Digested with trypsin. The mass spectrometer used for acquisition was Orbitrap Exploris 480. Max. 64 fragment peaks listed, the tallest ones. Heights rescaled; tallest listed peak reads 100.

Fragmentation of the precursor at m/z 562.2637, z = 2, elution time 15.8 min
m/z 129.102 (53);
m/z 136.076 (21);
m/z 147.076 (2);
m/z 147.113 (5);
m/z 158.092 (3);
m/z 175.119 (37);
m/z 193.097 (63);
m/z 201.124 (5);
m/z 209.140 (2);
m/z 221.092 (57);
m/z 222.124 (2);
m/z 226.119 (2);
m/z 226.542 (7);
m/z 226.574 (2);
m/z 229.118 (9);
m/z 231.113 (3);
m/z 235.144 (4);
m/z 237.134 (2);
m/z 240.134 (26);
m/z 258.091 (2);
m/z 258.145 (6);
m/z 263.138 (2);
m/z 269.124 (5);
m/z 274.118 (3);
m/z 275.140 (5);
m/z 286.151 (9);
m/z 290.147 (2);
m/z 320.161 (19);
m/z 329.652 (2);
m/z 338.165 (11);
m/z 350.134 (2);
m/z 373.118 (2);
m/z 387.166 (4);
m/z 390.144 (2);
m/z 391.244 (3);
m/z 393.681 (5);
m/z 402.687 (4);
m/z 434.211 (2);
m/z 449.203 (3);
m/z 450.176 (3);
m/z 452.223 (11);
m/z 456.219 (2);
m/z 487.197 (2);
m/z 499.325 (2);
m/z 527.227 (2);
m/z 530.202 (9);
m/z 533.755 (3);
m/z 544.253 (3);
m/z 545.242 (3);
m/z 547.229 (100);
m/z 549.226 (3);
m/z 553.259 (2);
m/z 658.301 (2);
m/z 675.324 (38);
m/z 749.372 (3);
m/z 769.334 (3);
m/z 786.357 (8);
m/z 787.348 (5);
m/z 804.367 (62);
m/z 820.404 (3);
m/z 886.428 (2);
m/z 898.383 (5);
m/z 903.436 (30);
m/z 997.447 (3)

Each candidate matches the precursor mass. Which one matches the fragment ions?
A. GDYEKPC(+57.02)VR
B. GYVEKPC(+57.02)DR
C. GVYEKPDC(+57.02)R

The peptide is GYVEKPC(+57.02)DR (B). Matched b and y ion counts: 3 for A, 15 for B and 11 for C.

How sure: 0.99
Peak labels:
| m/z | ion |
|---|---|
| 136.076 | immonium Y |
| 158.092 | y1-NH3 |
| 175.119 | y1 |
| 193.097 | a2 |
| 201.124 | int. VE-CO |
| 221.092 | b2 |
| 229.118 | int. VE |
| 235.144 | int. YV-CO |
| 240.134 | int. EK-H2O |
| 258.091 | int. PC(+57.02) |
| 258.145 | int. EK |
| 263.138 | int. YV |
| 274.118 | y4 2+ |
| 290.147 | y2 |
| 320.161 | b3 |
| 329.652 | y5-NH3 2+ |
| 338.165 | y5 2+ |
| 373.118 | int. PC(+57.02)D |
| 393.681 | y6-H2O 2+ |
| 402.687 | y6 2+ |
| 449.203 | b4 |
| 450.176 | y3 |
| 452.223 | y7 2+ |
| 530.202 | y4-NH3 |
| 533.755 | y8 2+ |
| 547.229 | y4 |
| 553.259 | precursor-H2O 2+ |
| 658.301 | y5-NH3 |
| 675.324 | y5 |
| 786.357 | y6-H2O |
| 787.348 | y6-NH3 |
| 804.367 | y6 |
| 903.436 | y7 |